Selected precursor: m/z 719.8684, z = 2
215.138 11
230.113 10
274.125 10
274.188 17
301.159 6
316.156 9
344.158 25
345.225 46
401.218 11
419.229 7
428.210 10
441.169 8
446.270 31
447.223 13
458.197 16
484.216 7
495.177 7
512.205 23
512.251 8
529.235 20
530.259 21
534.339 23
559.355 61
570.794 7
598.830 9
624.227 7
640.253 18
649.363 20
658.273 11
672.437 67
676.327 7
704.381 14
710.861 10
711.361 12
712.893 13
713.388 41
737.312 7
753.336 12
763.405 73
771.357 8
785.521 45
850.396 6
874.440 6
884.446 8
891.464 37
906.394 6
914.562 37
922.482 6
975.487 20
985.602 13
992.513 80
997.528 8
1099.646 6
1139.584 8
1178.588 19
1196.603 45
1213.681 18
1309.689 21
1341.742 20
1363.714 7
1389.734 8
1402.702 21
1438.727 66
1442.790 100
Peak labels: y2 +VR 274.188, y4 +FI 534.339, y5 +D 649.363, y6 +N 763.405, y7 +Q 891.464, y8 +T 992.513, y9 +F 1139.584, y10 +G 1196.603, y11 +L 1309.689, b4 447.223, b6 +TQ 676.327, y7-17 874.440, y8-17 975.487, y10-18 1178.588, b5-18 530.259, a2 215.138, a4 419.229, parent-18(2+) 710.861, parent-17(2+) 711.361, parent 1438.727, TQN internal 344.158
Sequences that fit:
1. ELGFTQNDFIVR (confidence 0.99)
Modifications: none
Theoretical neutral mass: 1437.7252 Da
Error: -2.1 ppm
Matched intensity: 40%
Backbone bonds with an ion: 9 of 11
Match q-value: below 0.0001
From protein: Histidine--tRNA ligase (Amuc_1397, B2UKU8)
Location: 152-163
Order not fixed by the main ion series: F9-I10, V11-R12

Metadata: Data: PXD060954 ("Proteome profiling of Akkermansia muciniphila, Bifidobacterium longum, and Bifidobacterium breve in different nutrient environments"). The sample derives from Akkermansia muciniphila ATCC BAA-835. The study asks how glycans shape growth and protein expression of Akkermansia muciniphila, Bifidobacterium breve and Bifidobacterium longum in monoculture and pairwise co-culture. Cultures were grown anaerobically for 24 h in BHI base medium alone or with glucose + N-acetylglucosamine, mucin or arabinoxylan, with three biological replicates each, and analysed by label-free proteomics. Recorded for this sample: strain: ATCC BAA-835; treatment: monoculture; medium: BHI base medium; material: cell pellet; time: 24 h. The proteins were cleaved with trypsin. Data were collected on timsTOF Pro.